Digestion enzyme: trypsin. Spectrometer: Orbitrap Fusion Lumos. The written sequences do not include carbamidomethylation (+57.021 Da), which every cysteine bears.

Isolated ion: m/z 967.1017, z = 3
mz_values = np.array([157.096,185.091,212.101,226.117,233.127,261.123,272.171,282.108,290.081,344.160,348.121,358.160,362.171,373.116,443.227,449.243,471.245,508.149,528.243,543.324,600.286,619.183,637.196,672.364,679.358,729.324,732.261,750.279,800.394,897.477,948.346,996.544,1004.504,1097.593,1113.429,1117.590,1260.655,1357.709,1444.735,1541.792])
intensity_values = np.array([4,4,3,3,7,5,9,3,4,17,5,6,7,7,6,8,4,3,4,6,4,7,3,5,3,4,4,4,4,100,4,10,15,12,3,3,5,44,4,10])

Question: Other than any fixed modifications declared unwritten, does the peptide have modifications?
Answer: No, none.

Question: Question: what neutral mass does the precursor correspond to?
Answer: The value is 2898.283 Da, the product of (m/z − 1.00728) and 3.

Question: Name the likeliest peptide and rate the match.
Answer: ECTMDLSEFMNPSPYTVPQEASLPR - almost certain

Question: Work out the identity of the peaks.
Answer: [(272.171, "y2"), (543.324, "y5"), (672.364, "y6"), (897.477, "y8"), (449.243, "y8^2"), (996.544, "y9"), (1097.593, "y10"), (1260.655, "y11"), (1357.709, "y12"), (679.358, "y12^2"), (1444.735, "y13"), (1541.792, "y14"), (290.081, "b2"), (637.196, "b5"), (750.279, "b6"), (1113.429, "b9"), (373.116, "b3-H2O"), (619.183, "b5-H2O"), (732.261, "b6-H2O"), (948.346, "b8-H2O"), (157.096, "internal PS-CO"), (185.091, "internal PS"), (212.101, "internal NP"), (226.117, "internal PQ"), (233.127, "internal PY-CO"), (261.123, "internal PY"), (344.160, "internal PYT-H2O"), (348.121, "internal TMD"), (362.171, "internal PYT"), (508.149, "internal CTMD")]